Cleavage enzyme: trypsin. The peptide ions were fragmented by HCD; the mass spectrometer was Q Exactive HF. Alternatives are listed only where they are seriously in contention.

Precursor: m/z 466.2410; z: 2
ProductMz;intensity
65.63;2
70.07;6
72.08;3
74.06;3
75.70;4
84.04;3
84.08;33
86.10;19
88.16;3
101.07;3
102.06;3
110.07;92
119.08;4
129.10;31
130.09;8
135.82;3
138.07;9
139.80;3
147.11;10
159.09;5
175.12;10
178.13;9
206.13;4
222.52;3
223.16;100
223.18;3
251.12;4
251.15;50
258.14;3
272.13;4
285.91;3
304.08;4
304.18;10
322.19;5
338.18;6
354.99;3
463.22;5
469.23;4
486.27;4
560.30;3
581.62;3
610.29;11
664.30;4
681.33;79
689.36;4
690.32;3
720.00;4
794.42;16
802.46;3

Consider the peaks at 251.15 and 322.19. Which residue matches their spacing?
A gap of 71.04 fits alanine (A), residue mass 71.04.

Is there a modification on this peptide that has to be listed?
No, none.

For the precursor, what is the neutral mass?
930.467 Da, the result of (m/z minus 1.00728) times 2.

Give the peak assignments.
y1 +R (175.12) | y4 +SSN (463.22) | y5 +F (610.29) | y6 +A (681.33) | y7 +I (794.42) | b2 +HI (251.15) | b3 +A (322.19) | y2-NH3 (272.13) | y6-NH3 (664.30) | b3-H2O (304.18) | a2 (223.16) | Imm-L/I (86.10) | Imm-H (110.07)

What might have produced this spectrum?
HIAFSSNR (confidence 0.99)

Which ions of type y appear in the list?
y1, y4, y5, y6 and y7.